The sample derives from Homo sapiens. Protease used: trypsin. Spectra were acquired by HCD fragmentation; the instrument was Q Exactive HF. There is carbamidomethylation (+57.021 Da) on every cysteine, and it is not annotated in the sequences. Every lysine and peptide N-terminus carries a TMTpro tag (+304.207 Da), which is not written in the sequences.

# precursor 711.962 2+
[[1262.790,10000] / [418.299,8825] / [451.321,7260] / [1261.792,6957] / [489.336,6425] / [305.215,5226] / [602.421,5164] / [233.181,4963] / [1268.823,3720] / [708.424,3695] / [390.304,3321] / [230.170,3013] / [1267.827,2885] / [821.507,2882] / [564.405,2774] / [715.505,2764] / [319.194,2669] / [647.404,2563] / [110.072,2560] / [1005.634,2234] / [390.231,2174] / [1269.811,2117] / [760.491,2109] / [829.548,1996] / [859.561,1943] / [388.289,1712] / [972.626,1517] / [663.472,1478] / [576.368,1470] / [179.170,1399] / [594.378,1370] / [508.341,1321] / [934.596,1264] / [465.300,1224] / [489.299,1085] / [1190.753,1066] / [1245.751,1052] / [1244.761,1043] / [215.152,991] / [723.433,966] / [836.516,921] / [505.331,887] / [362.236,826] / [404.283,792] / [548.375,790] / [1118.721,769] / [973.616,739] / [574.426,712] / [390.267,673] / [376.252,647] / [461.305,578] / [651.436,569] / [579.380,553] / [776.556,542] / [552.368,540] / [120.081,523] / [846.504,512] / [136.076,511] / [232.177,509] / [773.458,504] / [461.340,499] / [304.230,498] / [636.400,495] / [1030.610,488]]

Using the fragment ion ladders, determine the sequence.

The precursor at m/z 711.962, charge 2+, has a neutral mass of 1421.909 Da.

Starting from water plus a proton (19.018), the y series reads from the C-terminus:
y1 451.321: +432.303 = K(+304.21)
y2 594.378: +143.057 = E(+14.02)
y3 708.424: +114.046 = N
y4 821.507: +113.083 = L/I
y5 934.596: +113.089 = L/I
y6 1005.634: +71.038 = A
Last y ion to whole peptide (MH+): 417.28 = L/I with the terminal +304.21

b series, read from the N-terminus, beginning at a proton (1.007):
b1 418.299: +417.292 = L/I with the terminal +304.21
b2 489.336: +71.037 = A
b3 602.421: +113.085 = L/I
b4 715.505: +113.084 = L/I
b5 829.548: +114.043 = N
Between the last b ion and the whole peptide (MH+ - H2O): 575.36 = a gap (residues unknown)

The match is the peptide LALLNE[Methyl]K. Its calculated mass is 1421.910 Da. The masses do not tell L from I, so that choice is not read from the ladders.

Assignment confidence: 0.90
Ion assignments: cleaved tag (305.215); a1 (390.304); b1 (418.299); y1 (451.321); a2 (461.340); b2 (489.336); a3 (574.426); y2-H2O (576.368); y2 (594.378); b3 (602.421); y3 (708.424); b4 (715.505); y4 (821.507); b5 (829.548); y5 (934.596); y6 (1005.634)